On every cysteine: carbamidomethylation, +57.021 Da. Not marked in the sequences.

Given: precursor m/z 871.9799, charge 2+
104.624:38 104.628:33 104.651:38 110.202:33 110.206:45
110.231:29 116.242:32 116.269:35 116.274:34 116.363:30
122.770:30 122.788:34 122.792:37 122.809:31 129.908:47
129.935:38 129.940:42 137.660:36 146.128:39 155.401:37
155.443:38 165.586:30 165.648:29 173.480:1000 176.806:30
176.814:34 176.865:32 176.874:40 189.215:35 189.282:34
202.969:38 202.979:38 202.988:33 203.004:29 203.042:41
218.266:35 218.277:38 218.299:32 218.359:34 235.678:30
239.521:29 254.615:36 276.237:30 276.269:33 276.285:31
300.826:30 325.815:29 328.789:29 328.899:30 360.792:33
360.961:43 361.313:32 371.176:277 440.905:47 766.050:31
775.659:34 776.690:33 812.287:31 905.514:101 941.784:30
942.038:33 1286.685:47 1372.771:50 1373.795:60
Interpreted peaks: 905.51 -> y8, 1372.77 -> y13, 371.18 -> b3 +CPL
Likeliest peptide: CPLPLGTVPLYSVAQK [uncertain]

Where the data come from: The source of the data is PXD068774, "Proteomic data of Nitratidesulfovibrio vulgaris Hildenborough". The material is from Nitratidesulfovibrio vulgaris str. Hildenborough. Proteolytic enzyme: trypsin. Instrument used: Orbitrap Fusion. Fragmentation used: HCD.